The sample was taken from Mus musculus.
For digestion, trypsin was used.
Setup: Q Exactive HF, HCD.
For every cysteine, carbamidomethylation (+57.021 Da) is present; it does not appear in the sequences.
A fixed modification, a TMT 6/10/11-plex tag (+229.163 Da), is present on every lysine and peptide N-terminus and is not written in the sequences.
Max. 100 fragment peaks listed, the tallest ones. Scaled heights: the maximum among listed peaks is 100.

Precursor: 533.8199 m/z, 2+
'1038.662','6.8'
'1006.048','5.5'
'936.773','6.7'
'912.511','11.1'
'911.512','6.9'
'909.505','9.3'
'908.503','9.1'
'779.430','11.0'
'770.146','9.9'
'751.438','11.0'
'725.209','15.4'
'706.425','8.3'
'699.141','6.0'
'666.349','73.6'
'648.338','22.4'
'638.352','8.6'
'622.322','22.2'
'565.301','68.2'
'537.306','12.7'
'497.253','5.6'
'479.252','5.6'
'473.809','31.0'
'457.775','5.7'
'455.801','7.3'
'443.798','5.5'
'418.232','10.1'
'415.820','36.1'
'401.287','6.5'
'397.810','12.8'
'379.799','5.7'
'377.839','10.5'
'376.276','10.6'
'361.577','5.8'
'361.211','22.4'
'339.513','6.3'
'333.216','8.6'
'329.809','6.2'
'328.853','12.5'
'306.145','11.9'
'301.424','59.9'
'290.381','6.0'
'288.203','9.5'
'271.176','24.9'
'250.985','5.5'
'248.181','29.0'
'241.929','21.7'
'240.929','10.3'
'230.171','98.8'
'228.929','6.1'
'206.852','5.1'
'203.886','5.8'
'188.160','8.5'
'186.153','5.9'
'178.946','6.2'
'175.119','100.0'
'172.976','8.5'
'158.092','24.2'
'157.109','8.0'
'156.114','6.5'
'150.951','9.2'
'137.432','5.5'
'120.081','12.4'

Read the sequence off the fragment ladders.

The neutral mass is 1065.625 Da for the 2+ precursor at m/z 533.8199.

We read the y series from the C-terminus, starting from water plus a proton (19.018):
y1 175.119: +156.101 = R
y2 288.203: +113.084 = L/I
y3 401.287: +113.084 = L/I
y ion 706.425: +305.138 = a gap, left open
How far from the last y ion to MH+? 360.21 = M with the terminal +229.16

The b ladder begins at 1.007 (a proton) and is read from the N-terminus:
b1 361.211: +360.204 = M with the terminal +229.16
b2 418.232: +57.021 = G
b3 565.301: +147.069 = F
b4 666.349: +101.048 = T
b5 779.430: +113.081 = L/I
The last b ion falls 269.19 short of MH+ minus water, which corresponds to perhaps L/I + R (order unknown)

Assigned peptide MGFTILR, theoretical mass 1065.621 Da. The mass differences alone cannot distinguish L from I.

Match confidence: 0.99
Explained peaks:
175.119,y1 +R
288.203,y2 +L
401.287,y3 +I
706.425,y6 +GFT
361.211,b1 +M
418.232,b2 +G
565.301,b3 +F
666.349,b4 +T
779.430,b5 +I
157.109,y1-H2O
158.092,y1-NH3
271.176,y2-NH3
648.338,b4-H2O
333.216,a1
537.306,a3
638.352,a4
751.438,a5
306.145,internal GFT
120.081,immonium F
230.171,intact tag